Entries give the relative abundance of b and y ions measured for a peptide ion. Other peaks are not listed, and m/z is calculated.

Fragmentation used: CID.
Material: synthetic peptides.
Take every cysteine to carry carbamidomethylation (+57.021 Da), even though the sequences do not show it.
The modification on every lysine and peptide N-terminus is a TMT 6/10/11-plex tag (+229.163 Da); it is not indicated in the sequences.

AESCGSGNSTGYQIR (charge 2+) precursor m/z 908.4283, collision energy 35
288.203 30 y2
301.207 210 b1
416.262 100 y3
430.250 709 b2
469.738 10 y8 2+
517.282 270 b3
579.325 100 y4
636.346 290 y5
650.291 230 y12 2+
677.313 360 b4
693.807 20 y13 2+
734.334 270 b5
737.394 260 y6
758.328 10 y14 2+
821.366 380 b6
824.426 300 y7
878.388 270 b7
938.469 140 y8
992.430 519 b8
995.490 340 y9
1079.463 270 b9
1082.522 220 y10
1139.544 569 y11
1180.510 260 b10
1237.532 280 b11
1299.575 400 y12
1386.607 999 y13
1400.595 340 b12
1515.649 509 y14
1528.654 370 b13
1641.738 450 b14

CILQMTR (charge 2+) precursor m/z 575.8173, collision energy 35
175.119 200 y1
276.167 111 y2
390.201 621 b1
407.207 133 y3
503.285 666 b2
535.266 200 y4
616.369 555 b3
648.350 444 y5
744.428 999 b4
761.434 599 y6
875.468 599 b5
976.516 466 b6

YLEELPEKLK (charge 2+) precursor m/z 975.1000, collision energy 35
376.276 95 y1
393.234 190 b1
489.360 127 y2
506.318 95 b2
536.860 95 y5 2+
593.402 48 y6 2+
635.360 301 b3
657.924 190 y7 2+
722.445 32 y8 2+
730.924 872 b8 2+
764.403 619 b4
778.987 63 y9 2+
787.466 238 b9 2+
846.618 254 y3
877.487 523 b5
1072.713 999 y5
1103.582 79 b7
1185.797 333 y6
1314.840 174 y7
1443.882 174 y8
1460.840 32 b8
1556.966 127 y9
1573.924 32 b9

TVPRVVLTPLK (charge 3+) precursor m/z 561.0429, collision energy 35
293.710 204 y3 2+
331.218 68 b1
342.224 363 b4 2+
344.234 68 y4 2+
376.276 363 y1
391.758 68 b5 2+
430.286 204 b2
441.292 136 b6 2+
489.360 204 y2
497.834 250 b7 2+
527.339 23 b3
548.358 250 b8 2+
586.413 999 y3
596.884 45 b9 2+
626.421 136 y9 2+
653.426 159 b10 2+
675.955 182 y10 2+
687.460 318 y4
800.544 136 y5
899.613 68 y6
994.661 45 b7
998.681 68 y7
1095.709 114 b8

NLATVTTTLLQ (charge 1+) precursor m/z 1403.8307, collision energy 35
457.297 71 b2
528.334 143 b3
629.382 214 b4
728.450 404 b5
829.498 274 b6
930.546 190 b7
1031.593 297 b8
1144.677 440 b9
1257.762 999 b10

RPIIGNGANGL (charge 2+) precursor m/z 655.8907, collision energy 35
189.123 10 y2
303.166 10 y3
383.760 30 b5 2+
386.271 190 b1
431.225 20 y5
440.782 90 b6 2+
469.293 140 b7 2+
483.324 20 b2
504.811 230 b8 2+
545.268 30 y6
561.833 929 b9 2+
590.343 999 b10 2+
596.408 80 b3
602.289 60 y7
709.492 160 b4
715.373 90 y8
766.514 40 b5
880.557 70 b6
925.510 160 y10
937.578 70 b7
1008.615 130 b8
1122.658 30 b9
1179.680 20 b10

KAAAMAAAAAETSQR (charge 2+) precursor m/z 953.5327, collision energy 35
303.178 37 y2
390.210 37 y3
452.728 19 y9 2+
488.246 37 y10 2+
491.257 500 y4
537.331 240 b7 2+
572.849 314 b8 2+
587.428 721 b1
589.285 37 y12 2+
608.368 518 b9 2+
620.300 111 y5
624.804 55 y13 2+
643.886 351 b10 2+
658.465 389 b2
660.322 92 y14 2+
691.337 130 y6
708.408 333 b11 2+
729.502 537 b3
758.932 185 b12 2+
762.374 314 y7
800.539 370 b4
802.448 111 b13 2+
833.411 185 y8
866.477 370 b14 2+
904.448 389 y9
931.580 999 b5
975.485 296 y10
1002.617 314 b6
1073.654 278 b7
1106.526 278 y11
1144.691 407 b8
1177.563 351 y12
1215.728 296 b9
1248.600 407 y13
1286.766 259 b10
1319.637 684 y14
1415.808 351 b11
1516.856 92 b12
1603.888 55 b13
1731.946 185 b14

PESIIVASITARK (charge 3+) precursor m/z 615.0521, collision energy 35
302.211 32 y3 2+
352.734 32 y4 2+
376.276 644 y1
409.276 32 y5 2+
452.793 129 y6 2+
456.266 387 b2
488.311 193 y7 2+
532.377 64 y2
537.845 129 y8 2+
543.298 258 b3
594.387 580 y9 2+
603.414 322 y3
650.929 161 y10 2+
656.382 322 b4
694.445 999 y11 2+
704.462 129 y4
734.440 322 b12 2+
758.967 161 y12 2+
769.466 516 b5
817.546 64 y5
868.534 193 b6
904.578 161 y6
939.571 129 b7
975.615 161 y7
1026.603 97 b8
1074.683 193 y8
1187.767 64 y9